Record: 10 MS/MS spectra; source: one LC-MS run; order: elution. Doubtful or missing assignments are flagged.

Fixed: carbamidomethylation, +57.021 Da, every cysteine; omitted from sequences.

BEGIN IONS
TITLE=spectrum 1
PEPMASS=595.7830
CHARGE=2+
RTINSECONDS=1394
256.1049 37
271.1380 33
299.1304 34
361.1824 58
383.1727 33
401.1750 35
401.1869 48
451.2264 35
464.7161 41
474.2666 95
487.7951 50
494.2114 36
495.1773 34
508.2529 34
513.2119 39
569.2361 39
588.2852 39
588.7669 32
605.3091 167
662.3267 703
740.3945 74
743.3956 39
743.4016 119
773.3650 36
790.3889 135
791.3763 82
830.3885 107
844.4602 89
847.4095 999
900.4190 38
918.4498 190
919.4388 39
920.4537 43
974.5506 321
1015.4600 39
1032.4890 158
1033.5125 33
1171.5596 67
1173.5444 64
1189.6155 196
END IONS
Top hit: GTNAGQGMLEGR
Confidence in the match: very strong, 99%
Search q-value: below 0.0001
Protein's organism: Chryseobacterium nematophagum
Ion assignments:
361.1824: y3
383.1727: b5-H2O
401.1750: b5
474.2666: y4
569.2361: b7-NH3
588.2852: y5-NH3
605.3091: y5
662.3267: y6
773.3650: y7-NH3
790.3889: y7
830.3885: b9
847.4095: y8
918.4498: y9
1015.4600: y10-NH3
1032.4890: y10

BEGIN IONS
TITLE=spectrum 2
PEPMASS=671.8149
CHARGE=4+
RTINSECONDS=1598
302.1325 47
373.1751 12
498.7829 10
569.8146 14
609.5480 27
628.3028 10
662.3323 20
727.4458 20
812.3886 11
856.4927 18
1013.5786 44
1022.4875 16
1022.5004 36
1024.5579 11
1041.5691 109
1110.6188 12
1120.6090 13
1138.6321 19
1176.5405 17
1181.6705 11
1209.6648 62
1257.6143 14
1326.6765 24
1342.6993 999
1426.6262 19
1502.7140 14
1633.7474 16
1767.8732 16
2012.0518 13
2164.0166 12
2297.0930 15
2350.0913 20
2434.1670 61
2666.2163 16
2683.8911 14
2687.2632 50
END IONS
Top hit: SYHETGEIHKEDVHPYQIEGMGK
Confidence in the match: strong, 90%
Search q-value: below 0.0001
Ion assignments:
373.1751: y7-NH3²⁺
1022.5004: y9
1426.6262: b12
1502.7140: y13
1767.8732: y15
2164.0166: b18
2297.0930: y20
2350.0913: b20
2434.1670: y21

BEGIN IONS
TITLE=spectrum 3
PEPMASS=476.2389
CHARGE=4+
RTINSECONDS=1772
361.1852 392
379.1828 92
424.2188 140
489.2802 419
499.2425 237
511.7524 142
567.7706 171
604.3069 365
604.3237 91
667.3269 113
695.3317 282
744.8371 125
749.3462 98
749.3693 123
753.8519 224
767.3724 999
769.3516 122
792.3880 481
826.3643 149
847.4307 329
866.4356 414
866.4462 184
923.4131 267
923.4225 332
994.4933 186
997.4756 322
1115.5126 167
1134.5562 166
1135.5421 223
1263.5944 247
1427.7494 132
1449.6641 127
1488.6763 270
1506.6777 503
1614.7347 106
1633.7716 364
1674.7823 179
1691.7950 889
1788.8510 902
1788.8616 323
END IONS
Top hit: LPGKGWEHMVYDKADR
Confidence in the match: very strong, 99%
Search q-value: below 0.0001
Ion assignments:
361.1852: y3
489.2802: y4
499.2425: y8²⁺
567.7706: y9²⁺
604.3069: y5
744.8371: y12-H2O²⁺
749.3462: y6-H2O
753.8519: y12²⁺
767.3724: y6
866.4356: y7
997.4756: y8
1134.5562: y9
1263.5944: y10
1449.6641: y11
1488.6763: y12-H2O
1506.6777: y12
1674.7823: y14-NH3
1691.7950: y14
1788.8510: y15

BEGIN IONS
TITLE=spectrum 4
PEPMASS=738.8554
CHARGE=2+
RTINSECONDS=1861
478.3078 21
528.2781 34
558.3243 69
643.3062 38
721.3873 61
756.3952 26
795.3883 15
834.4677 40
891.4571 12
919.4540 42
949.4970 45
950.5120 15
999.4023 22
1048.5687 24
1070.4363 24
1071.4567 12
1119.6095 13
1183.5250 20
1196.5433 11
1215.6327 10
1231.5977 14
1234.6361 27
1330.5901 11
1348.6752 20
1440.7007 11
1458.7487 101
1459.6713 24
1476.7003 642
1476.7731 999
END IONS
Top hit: [-17.0265]-QVAANSQDSDALFK
Confidence in the match: strong, 90%
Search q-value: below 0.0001
Protein's organism: Chryseobacterium nematophagum
Ion assignments:
478.3078: y4
795.3883: y7
999.4023: b10
1070.4363: b11
1183.5250: b12
1330.5901: b13
1476.7003: parent

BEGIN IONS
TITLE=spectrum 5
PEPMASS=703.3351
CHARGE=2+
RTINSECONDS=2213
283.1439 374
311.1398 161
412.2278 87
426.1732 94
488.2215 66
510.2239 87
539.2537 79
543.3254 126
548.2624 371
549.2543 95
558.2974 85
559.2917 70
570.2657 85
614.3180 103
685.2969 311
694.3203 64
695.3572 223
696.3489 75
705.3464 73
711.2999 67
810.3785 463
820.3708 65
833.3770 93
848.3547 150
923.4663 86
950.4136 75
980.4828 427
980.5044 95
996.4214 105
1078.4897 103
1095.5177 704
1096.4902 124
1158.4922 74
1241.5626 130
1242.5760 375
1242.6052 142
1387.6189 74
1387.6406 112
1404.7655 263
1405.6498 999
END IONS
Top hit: YFNGIDHFYTK with an M+1 precursor
Confidence in the match: strong, 90%
Ion assignments:
283.1439: a2
311.1398: b2
539.2537: y9-NH3²⁺
558.2974: y4
694.3203: parent-NH3²⁺
695.3572: y5
810.3785: y6
923.4663: y7
980.4828: y8

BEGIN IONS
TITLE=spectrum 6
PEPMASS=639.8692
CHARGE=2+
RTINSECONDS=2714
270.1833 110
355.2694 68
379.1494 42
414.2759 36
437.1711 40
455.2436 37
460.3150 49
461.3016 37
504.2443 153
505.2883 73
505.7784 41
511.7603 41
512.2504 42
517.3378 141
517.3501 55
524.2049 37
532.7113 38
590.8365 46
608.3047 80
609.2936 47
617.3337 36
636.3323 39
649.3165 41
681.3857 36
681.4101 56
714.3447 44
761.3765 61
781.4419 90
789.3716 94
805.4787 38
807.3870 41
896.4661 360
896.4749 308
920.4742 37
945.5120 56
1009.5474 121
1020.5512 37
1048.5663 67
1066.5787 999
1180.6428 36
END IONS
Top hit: VIGIDTYGSILK
Confidence in the match: very strong, 99%
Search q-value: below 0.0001
Protein's organism: Chryseobacterium nematophagum
Ion assignments:
270.1833: b3
355.2694: y3-H2O
437.1711: int. DTYG
460.3150: y4
505.2883: y9²⁺
517.3378: y5
781.4419: y7
896.4749: y8
1009.5474: y9
1048.5663: y10-H2O
1066.5787: y10

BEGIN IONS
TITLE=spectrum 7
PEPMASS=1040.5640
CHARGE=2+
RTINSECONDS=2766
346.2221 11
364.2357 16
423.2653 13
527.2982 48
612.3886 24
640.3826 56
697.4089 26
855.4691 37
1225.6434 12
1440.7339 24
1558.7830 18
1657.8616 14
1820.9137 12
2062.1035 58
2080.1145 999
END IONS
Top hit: HILYIGGTPYESNIVYLK
Confidence in the match: strong, 90%
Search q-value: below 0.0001
Ion assignments:
346.2221: b3-H2O
364.2357: b3
423.2653: y3
527.2982: b4
612.3886: a5
640.3826: b5
697.4089: b6
855.4691: b8
1225.6434: y10
1440.7339: y13
1558.7830: b14
1657.8616: b15
1820.9137: b16
2080.1145: parent

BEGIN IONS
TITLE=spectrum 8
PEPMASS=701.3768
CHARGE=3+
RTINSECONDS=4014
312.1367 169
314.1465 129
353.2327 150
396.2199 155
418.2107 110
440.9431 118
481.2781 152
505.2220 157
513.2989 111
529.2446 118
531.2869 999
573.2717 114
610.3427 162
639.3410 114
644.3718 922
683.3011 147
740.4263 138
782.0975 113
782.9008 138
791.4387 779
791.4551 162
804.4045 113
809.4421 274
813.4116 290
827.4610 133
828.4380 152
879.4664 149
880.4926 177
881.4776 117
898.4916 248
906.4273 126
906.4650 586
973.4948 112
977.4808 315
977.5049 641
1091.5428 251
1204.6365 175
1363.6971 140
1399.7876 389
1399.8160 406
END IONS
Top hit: AGVATVLQSALNADFILNER
Confidence in the match: very strong, 99%
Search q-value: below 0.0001
Protein's organism: Chryseobacterium nematophagum
Ion assignments:
396.2199: y6²⁺
481.2781: b6-H2O
531.2869: y4
644.3718: y5
740.4263: b8
791.4387: y6
809.4421: b9-H2O
827.4610: b9
880.4926: b10-H2O
881.4776: b10-NH3
898.4916: b10
906.4650: y7
977.5049: y8
1091.5428: y9
1204.6365: y10

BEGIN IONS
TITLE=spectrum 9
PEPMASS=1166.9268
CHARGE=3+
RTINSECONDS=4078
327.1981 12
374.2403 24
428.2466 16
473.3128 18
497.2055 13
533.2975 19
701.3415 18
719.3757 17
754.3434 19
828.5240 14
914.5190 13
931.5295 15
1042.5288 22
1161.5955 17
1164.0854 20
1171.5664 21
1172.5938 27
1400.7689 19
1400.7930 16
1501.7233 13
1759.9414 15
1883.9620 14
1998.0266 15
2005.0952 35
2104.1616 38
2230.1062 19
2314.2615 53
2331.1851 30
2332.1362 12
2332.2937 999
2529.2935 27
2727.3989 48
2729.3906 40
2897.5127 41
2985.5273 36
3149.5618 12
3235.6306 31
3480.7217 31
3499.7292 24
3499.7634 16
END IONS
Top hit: TYSYSGLAQTVVDGKNTLVLDTEYAYIALSDK
Confidence in the match: weak, 60%
Ion assignments:
497.2055: b4-H2O
533.2975: y5
754.3434: b7-H2O
1164.0854: b22²⁺
1171.5664: b11
1172.5938: y10
1501.7233: y13
1998.0266: b19
2727.3989: y25
2897.5127: y27
Further peaks fit a co-eluting peptide: NLVTGAYLVNITDEAGKVVLNK/2 at m/z 1166.15, with y3 374.2403, b7 719.3757, b9 931.5295, y13 1400.7689, y19 2005.0952, y20 2104.1616

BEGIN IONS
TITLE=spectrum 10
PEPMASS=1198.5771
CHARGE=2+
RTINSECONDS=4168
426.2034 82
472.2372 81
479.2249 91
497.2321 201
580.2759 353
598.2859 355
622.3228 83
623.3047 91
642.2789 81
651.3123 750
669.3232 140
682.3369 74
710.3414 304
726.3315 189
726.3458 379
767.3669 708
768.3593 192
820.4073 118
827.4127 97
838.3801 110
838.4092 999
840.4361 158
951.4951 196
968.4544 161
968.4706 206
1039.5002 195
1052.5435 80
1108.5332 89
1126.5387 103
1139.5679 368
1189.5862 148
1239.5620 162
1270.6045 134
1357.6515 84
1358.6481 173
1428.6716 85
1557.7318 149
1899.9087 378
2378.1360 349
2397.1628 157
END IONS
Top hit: [-17.0265]-QLGGSATAGLEASMSTLAGSFDSVR
Confidence in the match: very strong, 99%
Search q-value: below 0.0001
Ion assignments:
426.2034: b5
479.2249: b6-H2O
497.2321: b6
580.2759: b7-H2O
598.2859: b7
623.3047: y5
651.3123: b8-H2O
669.3232: b8
710.3414: y6
726.3458: b9
767.3669: y7
820.4073: y8-H2O
838.4092: y8
951.4951: y9
968.4706: b11
1039.5002: b12
1052.5435: y10
1108.5332: b13-H2O
1126.5387: b13
1139.5679: y11
1189.5862: parent-H2O²⁺
1239.5620: b14-H2O
1270.6045: y12
1357.6515: y13
1428.6716: y14
1557.7318: y15
1899.9087: y19

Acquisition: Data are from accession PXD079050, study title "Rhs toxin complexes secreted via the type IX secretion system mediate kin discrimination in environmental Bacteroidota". Derived from Chryseobacterium nematophagum. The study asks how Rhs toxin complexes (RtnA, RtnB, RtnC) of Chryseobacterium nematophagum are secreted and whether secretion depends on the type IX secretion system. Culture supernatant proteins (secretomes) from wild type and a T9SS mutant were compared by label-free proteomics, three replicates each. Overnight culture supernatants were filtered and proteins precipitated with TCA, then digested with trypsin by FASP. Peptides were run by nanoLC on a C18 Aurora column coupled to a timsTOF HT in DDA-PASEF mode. The sample: material: culture supernatant (secreted proteins); genotype: wild type; time: overnight culture; extract: TCA precipitation. Enzyme used for proteolysis: trypsin. Spectra were acquired on timsTOF HT.